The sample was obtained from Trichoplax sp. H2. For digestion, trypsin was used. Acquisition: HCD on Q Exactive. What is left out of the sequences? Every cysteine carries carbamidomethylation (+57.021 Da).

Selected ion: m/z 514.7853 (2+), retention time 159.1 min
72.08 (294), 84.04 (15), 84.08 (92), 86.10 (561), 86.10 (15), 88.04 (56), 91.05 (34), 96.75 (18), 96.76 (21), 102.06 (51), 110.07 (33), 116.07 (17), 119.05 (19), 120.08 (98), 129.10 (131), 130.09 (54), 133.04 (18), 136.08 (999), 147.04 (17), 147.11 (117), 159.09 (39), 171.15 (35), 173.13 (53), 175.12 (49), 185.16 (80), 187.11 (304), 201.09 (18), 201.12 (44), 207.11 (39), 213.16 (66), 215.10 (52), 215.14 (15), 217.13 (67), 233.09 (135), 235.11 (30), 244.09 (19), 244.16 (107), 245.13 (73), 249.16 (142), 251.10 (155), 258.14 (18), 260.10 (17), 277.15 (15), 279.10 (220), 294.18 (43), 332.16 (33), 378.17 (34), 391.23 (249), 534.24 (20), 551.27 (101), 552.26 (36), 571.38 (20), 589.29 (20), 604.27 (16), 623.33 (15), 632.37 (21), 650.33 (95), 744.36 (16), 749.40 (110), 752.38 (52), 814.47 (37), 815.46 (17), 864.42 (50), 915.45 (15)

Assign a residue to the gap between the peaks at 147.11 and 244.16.
A residue mass of 97.05, that of proline (P), matches the observed gap of 97.05.

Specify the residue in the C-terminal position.
Residue: lysine (K).

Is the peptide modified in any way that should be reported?
No.

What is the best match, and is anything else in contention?
DVNELTLPK
Confidence: 0.99

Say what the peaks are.
86.10 is immonium L/I, 187.11 is a2, 72.08 is immonium V, 129.10 is y1-H2O, 147.11 is y1, 244.16 is y2, 84.08 is immonium K-NH3, 88.04 is a1, 130.09 is y1-NH3, 215.10 is b2, 102.06 is immonium E, 814.47 is y7, 571.38 is y5, 84.04 is immonium E-H2O
Apparently also in the isolation window: YDVVCPFK, charge 2, m/z 514.25; its peaks: 279.10 is b2, 294.18 is y2, 378.17 is b3, 391.23 is y3, 551.27 is y4, 650.33 is y5, 749.40 is y6, 864.42 is y7